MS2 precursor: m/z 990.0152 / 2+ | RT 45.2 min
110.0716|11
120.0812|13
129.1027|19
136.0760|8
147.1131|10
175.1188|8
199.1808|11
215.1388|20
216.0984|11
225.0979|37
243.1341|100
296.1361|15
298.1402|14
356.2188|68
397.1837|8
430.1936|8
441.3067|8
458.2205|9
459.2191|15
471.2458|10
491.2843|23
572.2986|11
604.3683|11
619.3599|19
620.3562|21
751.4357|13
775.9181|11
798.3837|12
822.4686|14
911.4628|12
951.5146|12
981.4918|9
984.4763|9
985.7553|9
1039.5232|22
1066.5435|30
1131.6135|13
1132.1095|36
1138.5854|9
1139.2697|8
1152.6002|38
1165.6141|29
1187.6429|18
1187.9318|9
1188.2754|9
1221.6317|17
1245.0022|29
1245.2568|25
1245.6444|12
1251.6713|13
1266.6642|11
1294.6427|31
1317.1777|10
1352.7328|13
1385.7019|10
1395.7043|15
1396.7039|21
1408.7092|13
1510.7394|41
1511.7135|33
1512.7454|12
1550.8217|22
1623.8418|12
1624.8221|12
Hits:
1) IELIDTEVDEAFLSASVK: almost certain, 99%
Mods: none
Mass error: +0.6 ppm
Matched intensity: 41%
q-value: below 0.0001
Neutral mass: 1978.016 Da
Assigned peaks:
- Imm-F, 120.0812
- y1-H2O, 129.1027
- y1, 147.1131
- a2, 215.1388
- b2, 243.1341
- b3, 356.2188
- internal-ELID, 471.2458
- y5, 491.2843
- y6, 604.3683
- y7, 751.4357
- y8, 822.4686
- y9, 951.5146
- y10, 1066.5435
- y11, 1165.6141
- y12, 1294.6427
- y13, 1395.7043
- y13 M+1, 1396.7039
- y14, 1510.7394

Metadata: The study's record names Cellulophaga lytica and Pseudosulfitobacter pseudonitzschiae. Recorded for this sample: material: cells from agar colonies; medium: RMAR agar (1.2% agar). The proteins underwent trypsin digestion. Setup: Orbitrap Exploris 480, HCD.